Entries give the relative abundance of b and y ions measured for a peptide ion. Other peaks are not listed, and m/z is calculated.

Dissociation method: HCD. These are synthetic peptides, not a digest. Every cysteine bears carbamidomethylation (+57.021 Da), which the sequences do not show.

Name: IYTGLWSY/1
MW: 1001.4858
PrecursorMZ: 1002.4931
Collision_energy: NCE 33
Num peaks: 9
182.081 6 y1
269.113 19 y2
277.155 49 b2
378.202 13 b3
435.224 100 b4
455.193 37 y3
548.308 30 b5
734.387 41 b6
821.419 27 b7

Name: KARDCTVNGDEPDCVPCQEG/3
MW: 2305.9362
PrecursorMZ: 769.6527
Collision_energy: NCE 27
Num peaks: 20
205.082 3 y2
333.140 7 y3
416.211 1 b7++
471.267 2 b4
473.232 2 b8++
493.171 4 y4
559.256 5 b10++
590.224 45 y5
623.778 11 b11++
689.292 2 y6
729.818 9 b13++
809.833 19 b14++
831.414 2 b7
859.367 100 b15++
907.893 3 b16++
987.909 11 b17++
1051.938 13 b18++
1061.403 2 y9
1117.505 4 b10
1246.548 4 b11

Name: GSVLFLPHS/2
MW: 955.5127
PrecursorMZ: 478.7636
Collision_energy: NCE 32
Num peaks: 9
145.061 3 b2
243.109 24 y2
244.129 11 b3
340.162 100 y3
357.213 3 b4
453.246 14 y4
600.314 26 y5
713.398 16 y6
812.466 1 y7

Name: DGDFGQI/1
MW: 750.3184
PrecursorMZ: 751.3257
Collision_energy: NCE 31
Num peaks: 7
173.056 13 b2
260.160 12 y2
288.083 100 b3
317.182 9 y3
435.151 11 b4
492.173 20 b5
620.231 11 b6